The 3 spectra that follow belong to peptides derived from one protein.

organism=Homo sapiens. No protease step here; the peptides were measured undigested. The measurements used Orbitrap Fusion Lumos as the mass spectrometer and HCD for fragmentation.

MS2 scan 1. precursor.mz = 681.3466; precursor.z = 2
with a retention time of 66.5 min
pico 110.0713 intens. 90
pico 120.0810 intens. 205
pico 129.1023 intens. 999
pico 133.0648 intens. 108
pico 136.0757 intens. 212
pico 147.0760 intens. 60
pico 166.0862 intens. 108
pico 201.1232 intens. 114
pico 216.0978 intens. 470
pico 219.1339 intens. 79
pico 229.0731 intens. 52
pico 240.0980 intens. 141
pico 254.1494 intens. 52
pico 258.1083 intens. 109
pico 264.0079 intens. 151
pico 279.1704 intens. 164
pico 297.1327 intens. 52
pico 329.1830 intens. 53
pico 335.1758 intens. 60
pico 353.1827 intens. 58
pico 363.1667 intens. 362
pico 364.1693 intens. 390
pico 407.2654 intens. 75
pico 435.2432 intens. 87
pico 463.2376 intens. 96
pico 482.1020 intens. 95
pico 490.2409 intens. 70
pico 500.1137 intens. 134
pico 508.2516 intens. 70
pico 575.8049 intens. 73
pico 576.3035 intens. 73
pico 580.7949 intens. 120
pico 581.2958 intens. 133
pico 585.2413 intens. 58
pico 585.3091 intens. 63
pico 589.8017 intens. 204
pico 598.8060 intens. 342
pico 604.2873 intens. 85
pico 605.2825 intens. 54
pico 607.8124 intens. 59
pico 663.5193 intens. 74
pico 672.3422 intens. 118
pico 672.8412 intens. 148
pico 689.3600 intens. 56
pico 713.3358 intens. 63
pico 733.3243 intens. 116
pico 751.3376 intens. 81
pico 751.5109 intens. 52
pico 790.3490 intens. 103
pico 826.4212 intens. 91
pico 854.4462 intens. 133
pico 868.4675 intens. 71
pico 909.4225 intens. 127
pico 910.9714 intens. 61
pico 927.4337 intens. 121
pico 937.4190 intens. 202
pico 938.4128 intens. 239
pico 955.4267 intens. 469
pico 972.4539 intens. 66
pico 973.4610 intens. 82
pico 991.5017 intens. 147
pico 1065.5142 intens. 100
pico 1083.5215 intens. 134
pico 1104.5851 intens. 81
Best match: EQLHNEGFKLF (99%)
Peak identities:
166.09	y1+
279.17	y2+
407.27	y3+
854.45	y7+
991.50	y8+
1104.59	y9+
258.11	b2+
508.25	b4+
751.34	b6+
955.43	b8+
1083.52	b9+
598.81	b10++
240.10	b2-H2O+
353.18	b3-H2O+
490.24	b4-H2O+
604.29	b5-H2O+
733.32	b6-H2O+
790.35	b7-H2O+
937.42	b8-H2O+
1065.51	b9-H2O+
589.80	b10-H2O++
927.43	a8+
672.34	parent-H2O++
110.07	immonium H
120.08	immonium F
672.84	parent-H2O++ isotope

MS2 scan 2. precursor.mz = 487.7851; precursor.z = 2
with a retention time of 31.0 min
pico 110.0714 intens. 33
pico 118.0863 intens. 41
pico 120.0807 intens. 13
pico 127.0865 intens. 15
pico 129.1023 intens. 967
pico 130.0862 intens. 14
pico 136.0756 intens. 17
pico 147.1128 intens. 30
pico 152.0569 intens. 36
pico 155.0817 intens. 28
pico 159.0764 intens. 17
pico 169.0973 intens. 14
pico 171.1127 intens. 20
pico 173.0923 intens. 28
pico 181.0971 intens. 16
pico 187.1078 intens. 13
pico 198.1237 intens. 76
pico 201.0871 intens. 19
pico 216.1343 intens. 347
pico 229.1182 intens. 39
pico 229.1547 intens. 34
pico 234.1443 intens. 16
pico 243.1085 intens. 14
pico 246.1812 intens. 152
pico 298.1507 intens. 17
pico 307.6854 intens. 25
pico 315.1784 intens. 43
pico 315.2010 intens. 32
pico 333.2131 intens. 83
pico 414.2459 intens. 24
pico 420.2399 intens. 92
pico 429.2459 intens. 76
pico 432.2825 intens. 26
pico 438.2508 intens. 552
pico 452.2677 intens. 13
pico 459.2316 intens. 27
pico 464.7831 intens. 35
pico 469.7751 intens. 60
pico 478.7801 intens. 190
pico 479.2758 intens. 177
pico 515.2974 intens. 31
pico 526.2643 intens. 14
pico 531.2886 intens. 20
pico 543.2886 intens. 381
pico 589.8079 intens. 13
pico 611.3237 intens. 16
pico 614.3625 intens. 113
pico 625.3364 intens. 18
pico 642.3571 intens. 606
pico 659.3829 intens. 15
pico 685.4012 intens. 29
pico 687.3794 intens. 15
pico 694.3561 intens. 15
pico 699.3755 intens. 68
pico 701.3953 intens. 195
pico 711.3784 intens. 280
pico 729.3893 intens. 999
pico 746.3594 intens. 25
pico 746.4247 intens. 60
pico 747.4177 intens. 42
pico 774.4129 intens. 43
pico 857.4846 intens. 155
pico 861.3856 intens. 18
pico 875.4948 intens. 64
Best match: ASRVEVSKV (99%)
Peak identities:
118.09	y1+
246.18	y2+
333.21	y3+
432.28	y4+
452.27	y8++
159.08	b2+
315.18	b3+
414.25	b4+
543.29	b5+
642.36	b6+
729.39	b7+
857.48	b8+
429.25	b8++
229.15	y2-NH3+
315.20	y3-H2O+
298.15	b3-NH3+
526.26	b5-NH3+
625.34	b6-NH3+
711.38	b7-H2O+
420.24	b8-H2O++
515.30	a5+
614.36	a6+
701.40	a7+
478.78	parent-H2O++
479.28	parent-NH3++
169.10	VS-H2O internal
187.11	VS internal
198.12	SK-H2O internal
216.13	SK internal
229.12	VE internal

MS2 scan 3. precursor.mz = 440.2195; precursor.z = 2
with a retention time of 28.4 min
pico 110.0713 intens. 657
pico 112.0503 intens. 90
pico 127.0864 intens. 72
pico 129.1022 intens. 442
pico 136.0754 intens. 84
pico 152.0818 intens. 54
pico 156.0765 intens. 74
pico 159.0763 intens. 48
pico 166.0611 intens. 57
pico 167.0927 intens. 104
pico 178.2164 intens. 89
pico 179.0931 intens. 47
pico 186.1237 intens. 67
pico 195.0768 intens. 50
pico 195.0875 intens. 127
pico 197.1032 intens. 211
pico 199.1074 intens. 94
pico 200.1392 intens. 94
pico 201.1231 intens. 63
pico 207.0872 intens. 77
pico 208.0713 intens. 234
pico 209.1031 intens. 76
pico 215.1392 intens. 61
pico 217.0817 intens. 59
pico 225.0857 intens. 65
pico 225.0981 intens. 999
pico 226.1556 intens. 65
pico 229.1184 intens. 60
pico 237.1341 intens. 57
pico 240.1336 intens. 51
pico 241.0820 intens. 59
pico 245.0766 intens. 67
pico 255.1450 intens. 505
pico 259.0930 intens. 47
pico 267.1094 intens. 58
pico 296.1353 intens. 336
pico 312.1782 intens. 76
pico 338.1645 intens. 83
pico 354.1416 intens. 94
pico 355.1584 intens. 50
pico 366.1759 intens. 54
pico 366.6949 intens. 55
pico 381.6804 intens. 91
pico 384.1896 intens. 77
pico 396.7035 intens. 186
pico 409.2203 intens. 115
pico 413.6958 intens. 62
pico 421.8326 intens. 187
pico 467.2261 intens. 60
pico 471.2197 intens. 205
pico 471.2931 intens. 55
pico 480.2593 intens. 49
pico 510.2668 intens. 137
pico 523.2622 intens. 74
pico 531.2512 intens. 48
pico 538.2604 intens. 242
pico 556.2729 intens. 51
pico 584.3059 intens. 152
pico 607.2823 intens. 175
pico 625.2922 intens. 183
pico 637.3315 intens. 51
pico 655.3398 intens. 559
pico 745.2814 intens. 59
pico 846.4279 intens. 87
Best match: SHAISEHV (99%)
Peak identities:
255.15	y2+
384.19	y3+
471.22	y4+
584.31	y5+
655.34	y6+
396.70	y7++
225.10	b2+
296.14	b3+
409.22	b4+
625.29	b6+
381.68	b7++
237.13	y2-H2O+
366.18	y3-H2O+
637.33	y6-H2O+
207.09	b2-H2O+
607.28	b6-H2O+
197.10	a2+
201.12	IS internal
209.10	HA internal
217.08	SE internal
267.11	EH internal
354.14	SEH internal
467.23	ISEH internal
110.07	immonium H

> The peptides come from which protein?
Carbamoyl-phosphate synthase [ammonia], mitochondrial (CPS1, P31327).

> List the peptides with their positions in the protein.
ASRVEVSKV (417-425), SHAISEHV (1189-1196), EQLHNEGFKLF (1379-1389).

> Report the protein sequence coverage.
The peptides cover 28 of the 1500 residues, i.e. 2%.